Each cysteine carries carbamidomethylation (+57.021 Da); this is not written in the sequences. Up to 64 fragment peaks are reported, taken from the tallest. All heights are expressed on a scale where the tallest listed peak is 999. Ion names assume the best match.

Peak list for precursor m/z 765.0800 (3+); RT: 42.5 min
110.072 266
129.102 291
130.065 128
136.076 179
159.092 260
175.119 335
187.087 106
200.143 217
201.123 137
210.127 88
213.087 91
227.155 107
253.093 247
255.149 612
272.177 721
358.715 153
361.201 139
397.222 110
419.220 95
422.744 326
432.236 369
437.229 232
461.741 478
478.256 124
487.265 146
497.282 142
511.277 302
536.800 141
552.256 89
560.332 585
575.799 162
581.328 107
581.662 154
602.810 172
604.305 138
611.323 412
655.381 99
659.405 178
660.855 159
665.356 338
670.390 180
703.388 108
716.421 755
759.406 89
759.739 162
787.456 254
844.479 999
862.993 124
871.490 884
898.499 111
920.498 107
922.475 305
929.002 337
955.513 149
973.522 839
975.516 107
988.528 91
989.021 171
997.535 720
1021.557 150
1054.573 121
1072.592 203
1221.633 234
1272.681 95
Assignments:
175.119: y1
361.201: y2
432.236: y3
560.332: y4
659.405: y5
716.421: y6
358.715: y6^2+
787.456: y7
844.479: y8
422.744: y8^2+
973.522: y9
487.265: y9^2+
1072.592: y10
536.800: y10^2+
1272.681: y12
871.490: y16^2+
929.002: y17^2+
997.535: y18^2+
665.356: y18^3+
437.229: b3
552.256: b4
1021.557: b8
1221.633: b10
611.323: b10^2+
660.855: b11^2+
955.513: y9-H2O
478.256: y9-H2O^2+
1054.573: y10-H2O
920.498: y17-NH3^2+
988.528: y18-H2O^2+
989.021: y18-NH3^2+
419.220: b3-H2O
602.810: b10-NH3^2+
272.177: a2
759.406: precursor-NH3^3+
253.093: int(HD)
110.072: imm H
159.092: imm W
759.739: precursor-NH3^3+ 13C
Suggested sequence: WIHDVRTIAEVEGAGVKAWR
Match confidence: high
Modifications: none; Molecular formula: C104H161N31O28; Calculated mass: 2292.2127 Da; Mass error: +2.4 ppm; Matched intensity: 72%; Species: Homo sapiens; Observed mass: 2292.218 Da; Residues the ladder does not order: W1-I2, V5-I8, A9-E10

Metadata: The sample was prepared from Homo sapiens. Proteolysis: trypsin. The technique used to fragment the peptides was HCD.